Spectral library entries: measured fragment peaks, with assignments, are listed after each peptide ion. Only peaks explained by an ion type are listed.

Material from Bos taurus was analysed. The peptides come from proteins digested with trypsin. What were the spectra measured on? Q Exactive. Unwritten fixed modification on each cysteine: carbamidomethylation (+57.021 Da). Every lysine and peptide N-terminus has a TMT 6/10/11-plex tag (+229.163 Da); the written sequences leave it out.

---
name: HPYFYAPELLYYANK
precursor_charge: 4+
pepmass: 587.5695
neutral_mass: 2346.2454
mz_array: [120.081,136.076,169.097,199.108,207.113,227.102,230.170,235.107,298.140,314.176,339.235,340.186,367.229,376.275,387.710,469.242,473.291,490.318,504.760,544.332,553.287,561.355,617.808,627.345,674.351,724.419,774.413,887.481,909.482,937.477,980.514,1008.513,1234.608]
intensity_array: [37,999,26,84,44,281,191,23,41,55,19,144,158,109,131,133,29,227,168,23,19,272,147,52,38,137,90,48,22,99,18,218,39]
annotation: ["imm. F","imm. Y","int. AP","int. PE-28","int. YA-28","int. PE","cleaved tag","int. YA","int. APE","b3(2+)","a1","int. PEL","b1","y1","b4(2+)","b5(2+)","y2-17","y2","b6(2+)","y3-17","b7(2+)","y3","b8(2+)","b3","b9(2+)","y4","b4","y5","a5","b5","a6","b6","b8"]
Certainty: almost certain, 99%